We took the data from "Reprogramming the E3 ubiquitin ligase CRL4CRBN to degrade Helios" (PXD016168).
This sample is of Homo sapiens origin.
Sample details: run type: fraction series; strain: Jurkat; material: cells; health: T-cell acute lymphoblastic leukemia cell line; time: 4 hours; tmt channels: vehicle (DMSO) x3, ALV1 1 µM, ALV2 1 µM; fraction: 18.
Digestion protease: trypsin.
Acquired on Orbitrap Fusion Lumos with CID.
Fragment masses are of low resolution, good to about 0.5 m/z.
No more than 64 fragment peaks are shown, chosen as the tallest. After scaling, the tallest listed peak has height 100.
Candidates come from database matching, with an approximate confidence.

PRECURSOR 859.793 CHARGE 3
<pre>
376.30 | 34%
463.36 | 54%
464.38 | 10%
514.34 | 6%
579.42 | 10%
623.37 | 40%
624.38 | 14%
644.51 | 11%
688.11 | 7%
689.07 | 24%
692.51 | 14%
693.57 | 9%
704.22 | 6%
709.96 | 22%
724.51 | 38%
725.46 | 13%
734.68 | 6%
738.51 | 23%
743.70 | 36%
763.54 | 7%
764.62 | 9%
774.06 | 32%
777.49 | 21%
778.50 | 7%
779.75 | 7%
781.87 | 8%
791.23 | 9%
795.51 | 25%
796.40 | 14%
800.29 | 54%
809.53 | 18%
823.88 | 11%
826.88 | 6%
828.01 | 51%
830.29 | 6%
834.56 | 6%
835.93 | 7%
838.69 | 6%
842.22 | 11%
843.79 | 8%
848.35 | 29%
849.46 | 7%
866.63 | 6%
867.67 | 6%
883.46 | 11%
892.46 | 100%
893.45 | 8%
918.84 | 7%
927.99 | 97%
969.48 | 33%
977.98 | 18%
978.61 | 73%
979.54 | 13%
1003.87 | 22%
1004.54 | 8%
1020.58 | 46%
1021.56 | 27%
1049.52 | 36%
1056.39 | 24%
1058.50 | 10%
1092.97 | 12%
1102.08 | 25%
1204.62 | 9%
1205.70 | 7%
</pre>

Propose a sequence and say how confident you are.
1) [+229.1629]-TSGSQDSQPSPLALLAATC[+57.0215]SK[+229.1629] - 99%

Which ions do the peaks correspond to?
376.30: y1, 463.36: y2, 464.38: y2 isotope, 623.37: y3, 624.38: y3 isotope, 724.51: y4, 725.46: y4 isotope, 743.70: b13(2+), 777.49: y5-H2O or a6, 795.51: y5, 796.40: y5 isotope, 800.29: b14(2+), 834.56: y14-H2O(2+), 843.79: y14(2+), 866.63: y6, 892.46: b7, 893.45: b7 isotope, 927.99: b17(2+), 977.98: b18(2+), 1020.58: b8, 1021.56: b8 isotope, 1058.50: b19(2+), 1204.62: b10, 1205.70: b10 isotope

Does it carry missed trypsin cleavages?
The peptide contains none.

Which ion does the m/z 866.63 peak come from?
m/z: 866.63 | Ion: y6 | Description: the last 6 residues (AATCSK), charge 1+